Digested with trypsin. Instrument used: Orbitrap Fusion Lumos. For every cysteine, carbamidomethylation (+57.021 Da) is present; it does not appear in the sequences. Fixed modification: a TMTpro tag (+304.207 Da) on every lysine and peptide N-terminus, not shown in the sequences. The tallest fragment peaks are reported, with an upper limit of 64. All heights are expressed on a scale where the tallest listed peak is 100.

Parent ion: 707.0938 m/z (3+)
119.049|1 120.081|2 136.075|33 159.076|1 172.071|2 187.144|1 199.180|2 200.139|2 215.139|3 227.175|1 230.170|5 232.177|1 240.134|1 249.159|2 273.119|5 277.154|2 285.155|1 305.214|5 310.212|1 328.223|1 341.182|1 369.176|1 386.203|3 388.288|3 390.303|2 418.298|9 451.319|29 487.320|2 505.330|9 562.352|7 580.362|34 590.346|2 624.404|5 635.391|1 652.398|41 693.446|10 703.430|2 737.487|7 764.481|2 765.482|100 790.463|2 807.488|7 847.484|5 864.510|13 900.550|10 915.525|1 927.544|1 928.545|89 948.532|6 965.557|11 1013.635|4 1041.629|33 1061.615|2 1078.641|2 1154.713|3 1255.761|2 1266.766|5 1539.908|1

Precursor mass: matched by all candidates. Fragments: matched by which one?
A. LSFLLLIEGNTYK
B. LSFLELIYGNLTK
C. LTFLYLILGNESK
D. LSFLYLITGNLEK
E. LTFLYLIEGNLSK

LSFLYLITGNLEK, listed as D.

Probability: 0.99
Assignments: imm F at 120.081 | imm Y at 136.075 | TG internal at 159.076 | GN internal at 172.071 | IT-CO internal at 187.144 | LI-CO internal at 199.180 | IT internal at 215.139 | LI internal at 227.175 | LY-CO internal at 249.159 | TGN internal at 273.119 | LY internal at 277.154 | GNL internal at 285.155 | whole tag at 305.214 | LIT-H2O internal at 310.212 | LIT internal at 328.223 | ITGN internal at 386.203 | a1 at 390.303 | b1 at 418.298 | y1 at 451.319 | b2-H2O at 487.320 | b2 at 505.330 | y2-H2O at 562.352 | y2 at 580.362 | a3 at 624.404 | b3 at 652.398 | y3 at 693.446 | a4 at 737.487 | b4 at 765.482 | y4-NH3 at 790.463 | y4 at 807.488 | y5-NH3 at 847.484 | y5 at 864.510 | a5 at 900.550 | b5 at 928.545 | y6-NH3 at 948.532 | y6 at 965.557 | a6 at 1013.635 | b6 at 1041.629 | y7-NH3 at 1061.615 | y7 at 1078.641 | b7 at 1154.713 | b8 at 1255.761 | b11 at 1539.908